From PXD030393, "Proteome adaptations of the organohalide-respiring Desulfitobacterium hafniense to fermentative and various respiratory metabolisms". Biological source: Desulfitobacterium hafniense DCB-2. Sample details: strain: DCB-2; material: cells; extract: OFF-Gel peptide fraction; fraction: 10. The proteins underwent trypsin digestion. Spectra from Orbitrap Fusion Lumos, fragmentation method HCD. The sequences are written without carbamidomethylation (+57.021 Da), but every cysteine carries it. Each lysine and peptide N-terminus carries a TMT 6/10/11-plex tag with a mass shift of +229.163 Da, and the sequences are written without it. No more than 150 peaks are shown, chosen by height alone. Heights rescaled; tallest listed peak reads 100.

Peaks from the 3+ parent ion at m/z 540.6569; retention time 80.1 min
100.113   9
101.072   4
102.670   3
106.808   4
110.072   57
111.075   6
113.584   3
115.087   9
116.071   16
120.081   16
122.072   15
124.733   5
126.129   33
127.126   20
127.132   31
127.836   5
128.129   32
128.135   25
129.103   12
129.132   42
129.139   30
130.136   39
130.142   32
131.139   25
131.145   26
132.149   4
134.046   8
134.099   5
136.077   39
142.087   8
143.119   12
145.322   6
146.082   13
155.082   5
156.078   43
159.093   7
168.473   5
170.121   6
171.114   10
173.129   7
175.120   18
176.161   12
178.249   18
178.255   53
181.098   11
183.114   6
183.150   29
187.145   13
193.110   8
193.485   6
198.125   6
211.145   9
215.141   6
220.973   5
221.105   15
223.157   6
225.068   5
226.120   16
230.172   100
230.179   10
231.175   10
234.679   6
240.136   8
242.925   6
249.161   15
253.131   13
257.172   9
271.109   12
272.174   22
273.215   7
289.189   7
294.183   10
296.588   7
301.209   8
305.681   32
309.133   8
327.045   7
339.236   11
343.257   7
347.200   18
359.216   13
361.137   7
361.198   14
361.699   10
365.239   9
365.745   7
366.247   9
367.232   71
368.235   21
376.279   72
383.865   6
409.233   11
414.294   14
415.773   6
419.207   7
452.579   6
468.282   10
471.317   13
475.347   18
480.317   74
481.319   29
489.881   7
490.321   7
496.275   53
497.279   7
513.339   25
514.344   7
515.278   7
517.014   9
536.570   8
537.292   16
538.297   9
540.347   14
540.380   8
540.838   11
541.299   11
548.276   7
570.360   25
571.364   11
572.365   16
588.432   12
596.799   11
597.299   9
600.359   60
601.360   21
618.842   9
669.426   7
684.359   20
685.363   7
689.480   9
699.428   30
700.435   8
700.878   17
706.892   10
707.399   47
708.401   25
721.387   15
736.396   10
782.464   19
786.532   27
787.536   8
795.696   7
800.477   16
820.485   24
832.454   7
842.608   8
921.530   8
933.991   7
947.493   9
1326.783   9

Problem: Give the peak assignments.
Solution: y1+ at 175.12, y2+ at 272.17, y3+ at 409.23, y4+ at 537.29, y6+ at 707.40, y7+ at 820.49, y8+ at 921.53, b1+ at 301.21, b2+ at 414.29, b3+ at 471.32, b4+ at 600.36, b5+ at 699.43, b6+ at 800.48, b6-H2O+ at 782.46, a1+ at 273.22, a4+ at 572.37, Imm-Q at 101.07, Imm-H at 110.07, cleaved tag at 230.17, reporter at 126.13, reporter at 127.13, reporter at 127.13, reporter at 128.13, reporter at 128.14, reporter at 129.13, reporter at 129.14, reporter at 130.14, reporter at 130.14, reporter at 131.14, reporter at 131.15, Imm-H 13C at 111.08, reporter 13C at 132.15, cleaved tag 13C at 231.18, y4+ 13C at 538.30, b4+ 13C at 601.36, b5+ 13C at 700.44, y6+ 13C at 708.40

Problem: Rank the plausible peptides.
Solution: AIGEVTIGLQHPR [confident]